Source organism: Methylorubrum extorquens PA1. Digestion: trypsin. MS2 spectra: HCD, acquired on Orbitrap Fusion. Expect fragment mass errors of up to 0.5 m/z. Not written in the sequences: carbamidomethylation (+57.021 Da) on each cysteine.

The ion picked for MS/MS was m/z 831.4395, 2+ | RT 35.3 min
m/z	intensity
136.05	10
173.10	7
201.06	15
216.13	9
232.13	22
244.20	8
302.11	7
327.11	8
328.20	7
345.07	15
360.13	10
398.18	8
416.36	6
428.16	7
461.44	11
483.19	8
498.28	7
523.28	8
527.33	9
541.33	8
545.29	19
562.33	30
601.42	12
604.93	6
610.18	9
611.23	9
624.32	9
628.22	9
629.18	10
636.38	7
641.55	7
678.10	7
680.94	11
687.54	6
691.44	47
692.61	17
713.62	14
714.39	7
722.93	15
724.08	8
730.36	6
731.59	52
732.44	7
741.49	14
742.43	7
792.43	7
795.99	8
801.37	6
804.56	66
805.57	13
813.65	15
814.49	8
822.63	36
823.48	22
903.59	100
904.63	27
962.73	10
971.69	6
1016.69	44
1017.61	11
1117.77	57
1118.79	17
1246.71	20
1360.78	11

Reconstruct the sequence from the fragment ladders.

A precursor at m/z 831.4395 with charge 2+ means a neutral mass of 1660.864 Da.

The y-ion series, read from the C-terminus, with a start of 19.018 (water plus a proton):
y2 232.13: +213.11 = possibly G + R, or N + V
y4 461.44: +229.31 = possibly D + N, or K/Q + T
y5 562.33: +100.89 = T
y6 691.44: +129.11 = E
y7 804.56: +113.12 = L/I
y8 903.59: +99.03 = V
y9 1016.69: +113.10 = L/I
y10 1117.77: +101.08 = T
y11 1246.71: +128.94 = E
y12 1360.78: +114.07 = N
Gap between the last y ion and the whole peptide (MH+): 301.09 = possibly D + W

Reading from the N-terminal end, the b series starts at a proton (1.007):
b2 201.06: +200.05 = possibly A + E, or L/I + S, or T + V
b3 302.11: +101.05 = T
b4 416.36: +114.25 = N
b5 545.29: +128.93 = E
b 971.69: +426.40 = unidentified residues

These steps get as far as <200.05>TNETLVLET<229.31><213.11>, leaving the gaps open. Leu and Ile weigh the same, so both are written L.

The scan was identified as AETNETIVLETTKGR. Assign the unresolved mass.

200.05 = AE (calculated 200.080)
229.31 = TK (calculated 229.143)
213.11 = GR (calculated 213.123)
Its calculated mass is 1660.863 Da, and the precursor gives 1660.864.

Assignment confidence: very high
Ions assigned: a2 = 173.10, b2 = 201.06, y2 = 232.13, b3 = 302.11, b4-H2O = 398.18, b4 = 416.36, y4 = 461.44, b5-H2O = 527.33, b5 = 545.29, y5 = 562.33, b6-H2O = 628.22, b6-NH3 = 629.18, y12^2 = 680.94, y6 = 691.44, y6 M+1 = 692.61, y13^2 = 731.59, b7-H2O = 741.49, y14^2 = 795.99, y7 = 804.56, y7 M+1 = 805.57, precursor-H2O^2 = 822.63, y8 = 903.59, y8 M+1 = 904.63, b9 = 971.69, y9 = 1016.69, y9 M+1 = 1017.61, y10 = 1117.77, y10 M+1 = 1118.79, y11 = 1246.71, y12 = 1360.78